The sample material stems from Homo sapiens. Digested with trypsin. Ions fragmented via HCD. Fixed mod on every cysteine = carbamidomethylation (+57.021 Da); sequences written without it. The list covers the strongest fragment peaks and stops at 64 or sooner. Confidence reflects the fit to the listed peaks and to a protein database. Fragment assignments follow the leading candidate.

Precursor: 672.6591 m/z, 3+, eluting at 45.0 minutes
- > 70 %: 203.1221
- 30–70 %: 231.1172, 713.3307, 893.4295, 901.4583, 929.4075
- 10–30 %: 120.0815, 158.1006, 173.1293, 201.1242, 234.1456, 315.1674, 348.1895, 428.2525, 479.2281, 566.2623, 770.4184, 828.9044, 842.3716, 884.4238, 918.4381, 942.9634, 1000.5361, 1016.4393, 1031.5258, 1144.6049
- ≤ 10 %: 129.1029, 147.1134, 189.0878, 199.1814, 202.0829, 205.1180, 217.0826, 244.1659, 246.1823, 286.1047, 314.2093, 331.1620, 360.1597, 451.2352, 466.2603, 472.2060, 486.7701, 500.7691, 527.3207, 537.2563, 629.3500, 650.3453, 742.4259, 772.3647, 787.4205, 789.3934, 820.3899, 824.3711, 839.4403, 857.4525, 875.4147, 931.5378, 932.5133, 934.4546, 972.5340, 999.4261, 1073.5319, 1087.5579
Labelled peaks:
y1 +K 147.11
y2 +S 234.15
y3 +N 348.19
y4 +M 479.23
y5 +S 566.26
y6 +F 713.33
y7 +E 842.37
y8 +S 929.41
y9 +S 1016.44
y14 2+ 772.36
y15 2+ +L 828.90
y16 2+ +E 893.43
y17 2+ +V 942.96
b2 +MV 231.12
b3 +E 360.16
b5 +LR 629.35
b7 +TG 787.42
b8 +N 901.46
b8 2+ 451.24
b9 +V 1000.54
b9 2+ 500.77
b10 +S 1087.56
y1-H2O 129.10
y3-NH3 331.16
y7-H2O 824.37
y15-NH3 2+ 820.39
y17-NH3 2+ 934.45
a2 203.12
a9 972.53
internal SE-CO 189.09
internal NS 202.08
internal SE 217.08
imm F 120.08
Candidate: MVELRTGNVSSEFSMNSK
Chance of being right: 99%
Calculated monoisotopic mass: 2014.9452 Da
Error: +5.1 ppm
Intensity explained: 66%
Measured neutral mass: 2014.955 Da
Stretches of unproven order: T6-G7